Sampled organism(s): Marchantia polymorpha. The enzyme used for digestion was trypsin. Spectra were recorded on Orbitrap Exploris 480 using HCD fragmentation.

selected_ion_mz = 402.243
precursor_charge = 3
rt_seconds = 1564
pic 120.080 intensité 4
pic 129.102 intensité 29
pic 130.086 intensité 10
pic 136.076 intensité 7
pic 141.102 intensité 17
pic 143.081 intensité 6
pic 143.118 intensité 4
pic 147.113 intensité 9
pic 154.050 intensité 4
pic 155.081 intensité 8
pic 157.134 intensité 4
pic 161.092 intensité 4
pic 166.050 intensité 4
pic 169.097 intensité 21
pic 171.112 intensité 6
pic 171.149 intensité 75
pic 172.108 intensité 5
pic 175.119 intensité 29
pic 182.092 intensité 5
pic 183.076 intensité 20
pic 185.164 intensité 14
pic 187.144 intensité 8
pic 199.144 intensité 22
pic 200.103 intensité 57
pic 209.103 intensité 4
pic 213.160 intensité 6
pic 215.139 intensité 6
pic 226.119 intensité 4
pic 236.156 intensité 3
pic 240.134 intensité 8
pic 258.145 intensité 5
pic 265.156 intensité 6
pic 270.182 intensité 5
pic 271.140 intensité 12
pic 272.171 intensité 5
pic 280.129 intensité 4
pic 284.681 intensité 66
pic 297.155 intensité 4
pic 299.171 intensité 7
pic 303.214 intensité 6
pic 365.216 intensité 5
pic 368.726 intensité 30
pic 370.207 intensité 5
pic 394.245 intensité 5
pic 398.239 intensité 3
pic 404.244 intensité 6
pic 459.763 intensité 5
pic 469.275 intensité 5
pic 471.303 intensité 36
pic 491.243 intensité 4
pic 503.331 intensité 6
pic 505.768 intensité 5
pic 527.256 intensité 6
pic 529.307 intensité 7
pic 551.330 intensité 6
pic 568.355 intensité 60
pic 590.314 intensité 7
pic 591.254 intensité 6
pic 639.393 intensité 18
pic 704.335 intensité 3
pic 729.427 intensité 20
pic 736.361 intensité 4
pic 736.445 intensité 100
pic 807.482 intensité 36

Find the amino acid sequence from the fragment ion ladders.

The precursor at m/z 402.243, charge 3+, has a neutral mass of 1203.707 Da.

y ions, from the C-terminus, starting at water plus a proton (19.018):
y1 175.119: +156.101 = R
y2 303.214: +128.095 = K
y4 471.303: +168.089 = a gap consistent with A + P
y5 568.355: +97.052 = P
y6 639.393: +71.038 = A
y7 736.445: +97.052 = P
y8 807.482: +71.037 = A
Interval from the last y ion to the full peptide (MH+): 397.23 = an open gap

b ions: N-terminus first, starting mass one proton (1.007):
b2 199.144: +198.137 = a gap consistent with V + V
b3 270.182: +71.038 = A
b4 398.239: +128.057 = Q
b5 469.275: +71.036 = A

So far the sequence reads [198.137 Da]AQAPAP[168.089 Da]KR, with masses in place of the unread parts.

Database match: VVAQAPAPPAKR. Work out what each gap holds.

The gap of 198.137 is VV, calculated 198.137.
The gap of 168.089 is PA, calculated 168.090.
The peptide's calculated mass is 1203.709 Da.

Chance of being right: 0.99
Fragment ions:
* 141.102 = AP-CO internal
* 143.118 = VA-CO internal
* 169.097 = AP internal
* 171.112 = VA internal
* 171.149 = a2
* 172.108 = AQ-CO internal
* 175.119 = y1
* 199.144 = b2
* 200.103 = AQ internal
* 236.156 = y4²⁺
* 240.134 = APA internal
* 270.182 = b3
* 271.140 = AQA internal
* 284.681 = y5²⁺
* 297.155 = QAP internal
* 299.171 = VAQ internal
* 303.214 = y2
* 368.726 = y7²⁺
* 370.207 = VAQA internal
* 394.245 = PPAK internal
* 398.239 = b4
* 404.244 = y8²⁺
* 459.763 = y9-NH3²⁺
* 469.275 = b5
* 471.303 = y4
* 551.330 = y5-NH3
* 568.355 = y5
* 639.393 = y6
* 736.445 = y7
* 807.482 = y8